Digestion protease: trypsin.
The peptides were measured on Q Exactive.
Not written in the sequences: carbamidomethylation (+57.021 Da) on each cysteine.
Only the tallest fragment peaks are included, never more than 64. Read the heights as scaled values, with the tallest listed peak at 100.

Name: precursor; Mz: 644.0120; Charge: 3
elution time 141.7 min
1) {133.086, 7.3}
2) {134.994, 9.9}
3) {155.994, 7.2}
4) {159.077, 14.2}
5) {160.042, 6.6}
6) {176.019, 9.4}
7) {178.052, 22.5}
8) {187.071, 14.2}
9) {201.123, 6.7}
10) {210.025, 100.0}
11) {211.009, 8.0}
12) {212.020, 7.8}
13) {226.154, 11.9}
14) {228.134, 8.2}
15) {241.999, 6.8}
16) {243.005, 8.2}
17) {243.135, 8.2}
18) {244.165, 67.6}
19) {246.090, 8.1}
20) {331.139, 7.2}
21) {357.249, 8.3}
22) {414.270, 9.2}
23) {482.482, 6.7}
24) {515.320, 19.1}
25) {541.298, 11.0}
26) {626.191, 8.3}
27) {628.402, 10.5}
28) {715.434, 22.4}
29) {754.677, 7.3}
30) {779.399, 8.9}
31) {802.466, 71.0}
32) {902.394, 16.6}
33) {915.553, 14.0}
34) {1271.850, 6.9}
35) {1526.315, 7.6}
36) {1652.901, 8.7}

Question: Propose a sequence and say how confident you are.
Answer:
* DALNMDLELISSITGLPK | confident

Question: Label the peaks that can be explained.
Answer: 802.47 [y8], 244.17 [y2], 715.43 [y7], 515.32 [y5], 902.39 [b8], 187.07 [b2], 159.08 [a2], 915.55 [y9], 226.15 [y2-H2O], 628.40 [y6], 414.27 [y4], 357.25 [y3], 243.14 [int LE], 228.13 [int LN], 246.09 [int NM], 201.12 [int IS]

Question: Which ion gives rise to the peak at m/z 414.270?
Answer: The annotation at m/z 414.270 is y4, which stands for the last 4 residues (GLPK), charge 1+.

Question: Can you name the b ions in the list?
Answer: b2 and b8.

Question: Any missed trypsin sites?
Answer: Zero missed sites.